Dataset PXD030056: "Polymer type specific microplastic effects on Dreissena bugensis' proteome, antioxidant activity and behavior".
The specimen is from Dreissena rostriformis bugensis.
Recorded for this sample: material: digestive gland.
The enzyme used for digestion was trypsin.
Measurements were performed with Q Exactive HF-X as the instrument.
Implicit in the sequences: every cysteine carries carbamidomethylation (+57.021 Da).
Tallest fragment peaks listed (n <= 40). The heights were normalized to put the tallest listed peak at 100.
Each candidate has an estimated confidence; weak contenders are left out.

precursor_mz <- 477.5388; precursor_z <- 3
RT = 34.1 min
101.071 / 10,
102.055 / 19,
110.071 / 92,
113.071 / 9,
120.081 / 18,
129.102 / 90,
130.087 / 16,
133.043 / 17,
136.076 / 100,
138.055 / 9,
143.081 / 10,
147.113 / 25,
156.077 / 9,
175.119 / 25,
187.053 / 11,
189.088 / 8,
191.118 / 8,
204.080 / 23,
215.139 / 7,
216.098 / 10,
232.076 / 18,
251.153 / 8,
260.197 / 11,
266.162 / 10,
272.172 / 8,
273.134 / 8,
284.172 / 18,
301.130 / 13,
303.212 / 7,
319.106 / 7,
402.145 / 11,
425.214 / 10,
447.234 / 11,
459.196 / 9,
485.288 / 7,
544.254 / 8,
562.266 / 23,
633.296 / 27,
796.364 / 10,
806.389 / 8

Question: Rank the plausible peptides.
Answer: CASTTNYADYHK
How sure: very high, 99%
Also possible: -

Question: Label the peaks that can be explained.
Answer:
147.11	y1
284.17	y2
447.23	y3
562.27	y4
633.30	y5
796.36	y6
232.08	b2
319.11	b3
129.10	y1-H2O
130.09	y1-NH3
266.16	y2-H2O
544.25	y4-H2O
402.15	b4-H2O
133.04	a1
204.08	a2
189.09	int ST
216.10	int TN
273.13	int YH-CO
301.13	int YH
110.07	imm. H
136.08	imm. Y

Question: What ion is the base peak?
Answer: m/z 136.076 is imm. Y: the immonium ion of tyrosine.

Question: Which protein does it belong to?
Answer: Cellulase (DPMN_122766, A0A9D4GP50, Dreissena polymorpha), residues 34 to 45; number of other genes with the same peptide: 1.

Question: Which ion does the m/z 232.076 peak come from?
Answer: For m/z 232.076, the assignment is b2: the first 2 residues (CA), charge 1+.

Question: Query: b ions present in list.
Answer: b2 and b3.